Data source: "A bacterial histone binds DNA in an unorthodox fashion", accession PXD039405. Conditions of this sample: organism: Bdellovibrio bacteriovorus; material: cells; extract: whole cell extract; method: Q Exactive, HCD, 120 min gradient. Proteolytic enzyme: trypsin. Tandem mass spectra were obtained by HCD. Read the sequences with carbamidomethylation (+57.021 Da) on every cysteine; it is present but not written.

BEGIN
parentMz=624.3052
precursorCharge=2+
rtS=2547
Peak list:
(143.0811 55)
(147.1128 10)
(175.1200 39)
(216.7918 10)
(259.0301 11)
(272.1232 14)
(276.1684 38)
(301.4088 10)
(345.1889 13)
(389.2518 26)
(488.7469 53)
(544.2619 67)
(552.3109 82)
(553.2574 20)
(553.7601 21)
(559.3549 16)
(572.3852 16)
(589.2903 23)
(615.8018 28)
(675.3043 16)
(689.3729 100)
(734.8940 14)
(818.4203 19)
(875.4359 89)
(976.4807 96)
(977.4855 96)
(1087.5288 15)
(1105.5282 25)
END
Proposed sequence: AAETGEHYITR
Confidence: 0.99
Modifications: none | Cleavages seen: 9 of 10 | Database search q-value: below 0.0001 | Neutral mass: 1246.596 Da | Order taken from the database: none
Assignments:
175.1200 y1
276.1684 y2
389.2518 y3
552.3109 y4
689.3729 y5
345.1889 y5++
818.4203 y6
875.4359 y7
976.4807 y8
488.7469 y8++
1105.5282 y9
553.2574 y9++
143.0811 b2
272.1232 b3
1087.5288 y9-H2O
544.2619 y9-H2O++
615.8018 precursor-NH3++
553.7601 y9++ isotope
977.4855 y8 isotope